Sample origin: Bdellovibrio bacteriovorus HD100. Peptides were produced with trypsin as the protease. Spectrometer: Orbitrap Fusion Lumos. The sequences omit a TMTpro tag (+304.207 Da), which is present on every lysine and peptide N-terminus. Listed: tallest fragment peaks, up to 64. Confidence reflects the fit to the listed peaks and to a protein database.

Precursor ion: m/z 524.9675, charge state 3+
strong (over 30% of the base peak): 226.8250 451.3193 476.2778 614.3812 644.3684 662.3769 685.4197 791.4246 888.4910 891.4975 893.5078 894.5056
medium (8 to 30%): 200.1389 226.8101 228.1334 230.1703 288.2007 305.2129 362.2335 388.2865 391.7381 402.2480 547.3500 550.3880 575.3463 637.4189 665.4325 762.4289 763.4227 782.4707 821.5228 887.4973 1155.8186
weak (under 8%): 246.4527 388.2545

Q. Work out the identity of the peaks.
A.
tag ion: 305.2129
b1+: 362.2335
y4++: 391.7381
y1+: 451.3193
b3+: 476.2778
a4+: 547.3500
b4+: 575.3463
y2+: 614.3812
b5-H2O+: 644.3684
b5+: 662.3769
y3+: 685.4197
a6+: 763.4227
y4+: 782.4707
b6+: 791.4246
y5-H2O+: 893.5078
y5-H2O+ M+1: 894.5056

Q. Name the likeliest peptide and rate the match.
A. GGGVSEPAYK
How sure: 99%
Not ruled out: none found

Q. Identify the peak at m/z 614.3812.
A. The m/z 614.3812 peak is y2+, meaning the last 2 residues (YK), charge 1+.

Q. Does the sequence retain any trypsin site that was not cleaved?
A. Zero.